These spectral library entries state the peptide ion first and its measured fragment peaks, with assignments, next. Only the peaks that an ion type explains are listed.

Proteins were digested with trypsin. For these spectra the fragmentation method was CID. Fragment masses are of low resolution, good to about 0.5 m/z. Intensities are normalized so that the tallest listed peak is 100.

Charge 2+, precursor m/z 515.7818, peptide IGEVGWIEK
171.14/19 b2
300.24/15 b3
372.24/26 y3-17
399.25/49 b4
400.21/16 b4 iso1
557.38/17 y4-18
632.39/93 y5
731.40/100 y6
860.61/57 y7
866.39/20 b8-18
917.50/41 y8
918.64/14 y8 iso1
Confidence: 99%

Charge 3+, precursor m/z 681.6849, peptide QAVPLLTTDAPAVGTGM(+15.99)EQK
517.60/60 y10^2
590.02/53 b12^2
608.38/28 y5
610.52/35 y12^2
622.57/52 b6
623.67/28 b6 iso1
639.47/42 b13^2
709.50/25 y6
718.48/27 b15^2
766.46/100 y7
767.61/21 y7 iso1
865.66/23 y8
873.09/24 y17^2
918.55/21 y9-18
1010.73/35 b10
Confidence: 99%

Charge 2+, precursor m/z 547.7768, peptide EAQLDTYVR
175.17/5 y1
274.25/13 y2
329.22/8 b3
419.35/7 y3-18
424.24/35 b4-18
437.38/32 y3
438.92/28 y7-18^2
442.29/7 b4
447.69/21 y7^2
520.44/4 y4-18
521.37/9 y4-17
538.42/100 y4
635.52/7 y5-18
640.37/28 b6-18
653.43/99 y5
654.45/17 y5 iso1
766.55/56 y6
767.65/13 y6 iso1
803.55/7 b7-18
894.63/10 y7
Confidence: 99%

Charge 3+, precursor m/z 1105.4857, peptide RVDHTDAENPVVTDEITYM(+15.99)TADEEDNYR
567.40/15 y4
696.39/20 y5
724.37/19 b6
775.85/15 b14^2
883.29/19 y14^2
896.61/100 b16^2
947.18/39 b17^2
1011.61/23 y8
1012.46/17 y8 iso1
1028.94/23 b18^2
1038.55/30 b9
1139.44/16 y19^2
1152.87/39 b20^2
1234.54/23 b11
1245.83/34 b22^2
1260.61/57 y21^2
1333.66/26 b12
1404.05/17 y24^2
1636.65/14 y13
Confidence: 99%

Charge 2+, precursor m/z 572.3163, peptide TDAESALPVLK
217.21/5 b2
288.27/5 b3
417.29/18 b4
456.35/77 y4
457.19/11 y4 iso1
504.28/6 b5
522.20/11 y10^2
563.13/100 parent-18^2
640.38/40 y6
641.48/8 y6 iso1
670.36/29 b7-18
671.51/7 b7-18 iso1
688.31/61 b7
709.52/8 y7-18
727.65/71 y7
728.65/33 y7 iso1
856.42/26 y8
927.68/22 y9
997.50/22 b10
Confidence: 99%